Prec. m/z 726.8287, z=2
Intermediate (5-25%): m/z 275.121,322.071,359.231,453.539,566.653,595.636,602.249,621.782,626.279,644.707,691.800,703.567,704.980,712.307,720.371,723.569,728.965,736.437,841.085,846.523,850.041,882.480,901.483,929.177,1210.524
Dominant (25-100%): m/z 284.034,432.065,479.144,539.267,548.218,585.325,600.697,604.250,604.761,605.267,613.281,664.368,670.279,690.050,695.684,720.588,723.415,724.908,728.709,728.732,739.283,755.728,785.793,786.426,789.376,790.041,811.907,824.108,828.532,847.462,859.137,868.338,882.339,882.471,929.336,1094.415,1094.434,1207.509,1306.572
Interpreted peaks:
- y3 +LVQ, 359.231
- y5 +PE, 585.325
- b7, 739.283
- b8 +E, 868.338
- b10 +PE, 1094.434
- b11 +L, 1207.509
- b12 +V, 1306.572
Best candidate: PPQDGEDEPELVQ (90%)
Modifications: none
Monoisotopic mass: 1451.6416 Da
Backbone bonds with an ion: 5 of 12
Species: Mus musculus
Neutral mass: 1451.643 Da
Residues whose order the peaks leave open: P1-D7, P9-E10

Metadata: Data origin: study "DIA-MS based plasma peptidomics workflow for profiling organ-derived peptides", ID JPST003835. organism=Mus musculus. Sample details: material: liver; extract: endogenous peptide extract. Proteolytic digestion was not part of the sample preparation. Mass spectrometer used: timsTOF HT.